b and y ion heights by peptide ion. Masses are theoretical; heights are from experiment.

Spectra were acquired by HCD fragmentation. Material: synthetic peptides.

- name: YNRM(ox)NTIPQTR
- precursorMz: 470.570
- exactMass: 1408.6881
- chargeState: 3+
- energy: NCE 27
         m/z    Abundance   annotation
======================================
     175.119            2         y(1)
     251.143           13       y(4)++
     348.150            1       b(5)++
     398.674           13       b(6)++
     404.225            2         y(3)
     501.278          100         y(4)
     566.798            2       y(9)++
     614.362            4         y(5)
     623.820            3      y(10)++
     695.293            3         b(5)
     796.341           14         b(6)
     909.425            3         b(7)

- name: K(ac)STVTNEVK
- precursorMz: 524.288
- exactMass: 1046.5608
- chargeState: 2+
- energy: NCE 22
         m/z    Abundance   annotation
======================================
     147.113           26         y(1)
     246.181           22         y(2)
     258.145           63         b(2)
     359.193           18         b(3)
     375.224            6         y(3)
     401.701            2       b(7)++
     458.261           17         b(4)
     489.267           16         y(4)
     559.309            5         b(5)
     590.314           53         y(5)
     689.383           28         y(6)
     790.430          100         y(7)
     802.394           17         b(7)
     877.463           37         y(8)
     901.463           10         b(8)

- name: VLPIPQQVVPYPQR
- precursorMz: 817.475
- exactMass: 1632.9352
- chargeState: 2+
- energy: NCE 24
         m/z    Abundance   annotation
======================================
     213.160            8         b(2)
     310.213           20         b(3)
     400.230            6         y(3)
     423.297            9         b(4)
     606.330          100      y(10)++
     660.346           25         y(5)
     662.872            1      y(11)++
     711.399           86      y(12)++
     759.415            9         y(6)
     767.941            6      y(13)++
     858.483            4         y(7)
     875.535            2         b(8)
     974.603            5         b(9)
     986.542            6         y(8)
    1114.600            2         y(9)
    1211.653           57        y(10)
    1234.719            1        b(11)
    1324.737            2        y(11)
    1421.790           10        y(12)

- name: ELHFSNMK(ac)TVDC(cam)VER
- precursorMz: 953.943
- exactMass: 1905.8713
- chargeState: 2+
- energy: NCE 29
         m/z    Abundance   annotation
======================================
     175.119            8         y(1)
     304.162            2         y(2)
     380.193           66         b(3)
     527.261           17         b(4)
     563.261           33         y(4)
     614.293            6         b(5)
     678.288           17         y(5)
     728.336            3         b(6)
     764.350            2      y(12)++
     777.356           11         y(6)
     832.880          100      y(13)++
     859.377            4         b(7)
     878.404           29         y(7)
     889.422           11      y(14)++
    1029.482            6         b(8)
    1048.509           25         y(8)
    1179.550           18         y(9)
    1229.598            3        b(10)
    1293.593           23        y(10)
    1344.625            3        b(11)
    1380.625           73        y(11)
    1527.693           48        y(12)

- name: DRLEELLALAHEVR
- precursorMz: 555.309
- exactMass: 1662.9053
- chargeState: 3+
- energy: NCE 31
         m/z    Abundance   annotation
======================================
     175.119           15         y(1)
     270.648           43       y(4)++
     272.135            3         b(2)
     274.187           27         y(2)
     306.167           35       y(5)++
     322.156            2       b(5)++
     362.709           34       y(6)++
     378.698           13       b(6)++
     385.219            2         b(3)
     398.227           32       y(7)++
     403.230           22         y(3)
     435.240           26       b(7)++
     454.769           12       y(8)++
     470.759           26       b(8)++
     511.311            4       y(9)++
     514.262            5         b(4)
     527.301            8       b(9)++
     540.289           84         y(4)
     611.326          100         y(5)
     631.349            9      b(11)++
     643.305           44         b(5)
     695.870           18      b(12)++
     696.896            5      y(12)++
     724.410           56         y(6)
     745.404            3      b(13)++
     756.389           88         b(6)
     795.447           59         y(7)
     869.473           45         b(7)
     908.531           10         y(8)
     940.510           80         b(8)
    1053.594           12         b(9)
    1124.631           13        b(10)